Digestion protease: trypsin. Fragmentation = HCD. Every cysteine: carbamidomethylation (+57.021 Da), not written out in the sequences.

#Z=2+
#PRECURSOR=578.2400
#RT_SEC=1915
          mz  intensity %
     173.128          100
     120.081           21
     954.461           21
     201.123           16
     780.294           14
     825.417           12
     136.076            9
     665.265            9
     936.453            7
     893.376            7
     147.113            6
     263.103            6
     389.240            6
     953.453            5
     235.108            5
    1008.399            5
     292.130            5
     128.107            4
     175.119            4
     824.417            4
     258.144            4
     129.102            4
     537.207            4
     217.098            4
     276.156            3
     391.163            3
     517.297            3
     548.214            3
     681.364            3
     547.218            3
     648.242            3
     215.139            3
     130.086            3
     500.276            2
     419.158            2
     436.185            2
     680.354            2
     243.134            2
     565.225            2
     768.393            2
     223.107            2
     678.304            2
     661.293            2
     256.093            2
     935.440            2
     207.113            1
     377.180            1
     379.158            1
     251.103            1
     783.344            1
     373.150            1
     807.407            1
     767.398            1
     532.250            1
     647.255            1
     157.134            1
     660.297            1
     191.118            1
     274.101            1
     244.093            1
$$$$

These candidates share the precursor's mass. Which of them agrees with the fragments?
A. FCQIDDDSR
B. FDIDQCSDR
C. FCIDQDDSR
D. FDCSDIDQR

FDIDQCSDR, listed as B. Per candidate, the matched b and y ions number 3 for A, 8 for B, 3 for C and 4 for D.

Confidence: 99%
Annotated peaks:
120.081 → Imm-F
175.119 → y1+
235.108 → a2+
263.103 → b2+
377.180 → y3+
537.207 → y4+
647.255 → y5-H2O+
648.242 → y5-NH3+
665.265 → y5+
780.294 → y6+
893.376 → y7+
1008.399 → y8+